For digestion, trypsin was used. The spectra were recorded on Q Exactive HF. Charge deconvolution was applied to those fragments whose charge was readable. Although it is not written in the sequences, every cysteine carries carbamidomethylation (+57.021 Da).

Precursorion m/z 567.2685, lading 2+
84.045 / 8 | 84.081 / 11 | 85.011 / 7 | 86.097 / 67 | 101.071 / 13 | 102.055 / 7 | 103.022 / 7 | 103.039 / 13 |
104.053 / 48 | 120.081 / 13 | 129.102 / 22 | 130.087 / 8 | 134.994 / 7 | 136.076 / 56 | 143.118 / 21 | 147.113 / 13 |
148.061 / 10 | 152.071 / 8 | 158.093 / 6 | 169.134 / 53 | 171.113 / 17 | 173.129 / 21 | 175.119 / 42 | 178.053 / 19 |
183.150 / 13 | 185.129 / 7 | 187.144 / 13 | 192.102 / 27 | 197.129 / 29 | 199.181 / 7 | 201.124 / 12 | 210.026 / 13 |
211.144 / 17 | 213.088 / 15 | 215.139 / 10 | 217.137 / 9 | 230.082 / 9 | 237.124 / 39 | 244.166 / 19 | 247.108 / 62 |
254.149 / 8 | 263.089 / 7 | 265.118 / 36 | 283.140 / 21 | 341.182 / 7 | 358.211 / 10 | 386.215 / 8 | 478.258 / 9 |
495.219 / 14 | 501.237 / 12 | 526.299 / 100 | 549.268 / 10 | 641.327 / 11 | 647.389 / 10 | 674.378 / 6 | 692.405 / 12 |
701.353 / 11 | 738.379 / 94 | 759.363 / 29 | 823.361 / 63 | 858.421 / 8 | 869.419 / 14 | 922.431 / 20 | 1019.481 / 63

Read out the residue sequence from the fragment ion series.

For precursor m/z 567.2685 and charge 2+: neutral mass 1132.522 Da.

Start at 19.018 (water plus a proton) and follow the y series from the C-terminus:
y1 147.113: +128.095 = K
y2 244.166: +97.053 = P
y3 358.211: +114.045 = N
y5 526.299: +168.088 = maybe A + P; order not shown
y6 641.327: +115.028 = D
y7 738.379: +97.052 = P
y8 869.419: +131.040 = M
Step from the final y ion to the whole peptide (MH+): 264.11 = maybe T + Y; order not shown

That gives <264.11>MPD<168.088>NPK; these steps do not settle the rest.

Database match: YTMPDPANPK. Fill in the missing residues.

264.11: YT, 264.111 by calculation
168.088: PA, 168.090 by calculation
The whole peptide comes to 1132.522 Da, against 1132.522 measured.

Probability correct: 0.99
Annotated peaks: 147.113 y1; 244.166 y2; 358.211 y3; 526.299 y5; 641.327 y6; 738.379 y7; 869.419 y8; 265.118 b2; 129.102 y1-H2O; 130.087 y1-NH3; 341.182 y3-NH3; 247.108 b2-H2O; 237.124 a2; 283.140 int. PAN; 495.219 int. PDPAN; 84.081 immonium K-NH3; 104.053 immonium M; 136.076 immonium Y